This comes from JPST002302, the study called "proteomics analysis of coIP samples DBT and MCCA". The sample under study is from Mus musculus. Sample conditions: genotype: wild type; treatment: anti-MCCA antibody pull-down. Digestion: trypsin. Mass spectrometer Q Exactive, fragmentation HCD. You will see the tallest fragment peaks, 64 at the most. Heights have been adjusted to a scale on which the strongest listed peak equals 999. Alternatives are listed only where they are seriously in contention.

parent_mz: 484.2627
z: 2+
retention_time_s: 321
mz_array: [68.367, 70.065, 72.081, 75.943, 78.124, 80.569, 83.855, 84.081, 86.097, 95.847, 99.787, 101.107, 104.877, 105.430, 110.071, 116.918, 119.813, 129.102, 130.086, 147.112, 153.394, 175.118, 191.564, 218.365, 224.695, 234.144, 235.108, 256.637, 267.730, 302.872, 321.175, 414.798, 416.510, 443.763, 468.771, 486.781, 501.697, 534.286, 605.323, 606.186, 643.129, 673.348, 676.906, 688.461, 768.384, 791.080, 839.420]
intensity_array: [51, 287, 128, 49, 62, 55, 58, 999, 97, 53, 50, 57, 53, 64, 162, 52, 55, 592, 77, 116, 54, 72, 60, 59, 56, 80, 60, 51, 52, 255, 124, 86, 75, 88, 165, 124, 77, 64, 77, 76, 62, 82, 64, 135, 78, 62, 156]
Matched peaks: 147.11 y1+, 234.14 y2+, 321.18 y3+, 534.29 y5+, 605.32 y6+, 768.38 y7+, 839.42 y8+, 129.10 y1-H2O+, 130.09 y1-NH3+, 101.11 a1+, 72.08 immonium V, 84.08 immonium K-NH3
Suggested sequence: KAYANVSSK (99%)
Modified residues: none | Chemical formula: C42H70N12O14 | Theoretical neutral mass: 966.5134 Da | Backbone bonds with an ion: 7 of 8 | Source protein: Titin (Ttn, A2ASS6) | Position in protein: 25949-25957 | Species: Mus musculus | Order not shown by the fragments: N5-V6